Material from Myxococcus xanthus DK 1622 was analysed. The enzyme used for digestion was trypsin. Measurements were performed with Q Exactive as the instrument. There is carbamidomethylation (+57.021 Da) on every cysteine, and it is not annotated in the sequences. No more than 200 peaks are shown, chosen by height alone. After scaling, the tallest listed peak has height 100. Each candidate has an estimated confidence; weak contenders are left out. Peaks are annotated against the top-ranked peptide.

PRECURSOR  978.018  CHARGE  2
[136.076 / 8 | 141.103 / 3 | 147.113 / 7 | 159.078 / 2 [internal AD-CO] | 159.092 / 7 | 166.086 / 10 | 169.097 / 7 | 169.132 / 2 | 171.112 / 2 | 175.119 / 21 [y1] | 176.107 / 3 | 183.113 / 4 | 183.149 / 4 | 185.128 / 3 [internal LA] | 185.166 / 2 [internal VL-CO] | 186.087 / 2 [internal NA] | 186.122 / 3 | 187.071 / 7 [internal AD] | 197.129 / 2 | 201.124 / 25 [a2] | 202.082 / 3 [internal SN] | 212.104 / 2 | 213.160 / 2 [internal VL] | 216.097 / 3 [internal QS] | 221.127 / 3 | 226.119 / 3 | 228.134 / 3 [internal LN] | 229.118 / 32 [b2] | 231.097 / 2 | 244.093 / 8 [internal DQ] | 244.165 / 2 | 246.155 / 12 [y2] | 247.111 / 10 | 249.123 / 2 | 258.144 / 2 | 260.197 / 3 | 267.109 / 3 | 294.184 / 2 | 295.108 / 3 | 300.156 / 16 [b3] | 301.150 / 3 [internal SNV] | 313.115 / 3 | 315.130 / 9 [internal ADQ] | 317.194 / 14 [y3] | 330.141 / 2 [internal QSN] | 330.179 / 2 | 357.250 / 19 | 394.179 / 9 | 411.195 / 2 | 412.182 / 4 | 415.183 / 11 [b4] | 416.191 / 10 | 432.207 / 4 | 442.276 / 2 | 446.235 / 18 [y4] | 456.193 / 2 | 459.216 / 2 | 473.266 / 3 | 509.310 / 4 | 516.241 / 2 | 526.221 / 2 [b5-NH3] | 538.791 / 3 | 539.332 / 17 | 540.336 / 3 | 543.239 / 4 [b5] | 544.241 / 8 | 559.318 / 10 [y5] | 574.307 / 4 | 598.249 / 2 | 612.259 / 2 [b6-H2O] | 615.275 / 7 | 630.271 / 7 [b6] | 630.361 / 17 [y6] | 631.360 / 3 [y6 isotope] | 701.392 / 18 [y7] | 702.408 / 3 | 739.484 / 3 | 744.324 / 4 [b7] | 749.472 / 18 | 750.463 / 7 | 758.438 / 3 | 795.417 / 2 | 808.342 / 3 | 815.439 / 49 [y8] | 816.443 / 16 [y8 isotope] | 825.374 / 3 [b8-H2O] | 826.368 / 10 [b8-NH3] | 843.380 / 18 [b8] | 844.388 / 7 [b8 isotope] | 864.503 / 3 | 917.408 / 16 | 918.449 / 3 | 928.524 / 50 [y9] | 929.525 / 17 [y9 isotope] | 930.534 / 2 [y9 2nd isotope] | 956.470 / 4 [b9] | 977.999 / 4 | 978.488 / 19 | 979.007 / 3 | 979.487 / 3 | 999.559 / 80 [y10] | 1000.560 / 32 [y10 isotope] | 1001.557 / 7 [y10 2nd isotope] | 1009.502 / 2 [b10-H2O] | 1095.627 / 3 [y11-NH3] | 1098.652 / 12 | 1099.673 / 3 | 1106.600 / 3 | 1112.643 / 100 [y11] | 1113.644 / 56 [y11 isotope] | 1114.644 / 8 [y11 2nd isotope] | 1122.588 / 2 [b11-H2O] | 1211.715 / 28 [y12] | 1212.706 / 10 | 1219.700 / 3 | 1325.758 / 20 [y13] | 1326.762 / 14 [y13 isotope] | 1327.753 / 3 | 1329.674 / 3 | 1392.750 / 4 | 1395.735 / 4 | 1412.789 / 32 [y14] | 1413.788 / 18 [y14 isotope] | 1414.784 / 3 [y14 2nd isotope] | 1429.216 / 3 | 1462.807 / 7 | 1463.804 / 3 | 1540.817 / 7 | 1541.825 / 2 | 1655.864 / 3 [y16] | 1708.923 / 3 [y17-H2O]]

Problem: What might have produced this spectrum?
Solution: DLADQSNVLALNAAIEAAR - very strong

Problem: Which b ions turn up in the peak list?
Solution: b2, b3, b4, b5, b6, b7, b8 and b9.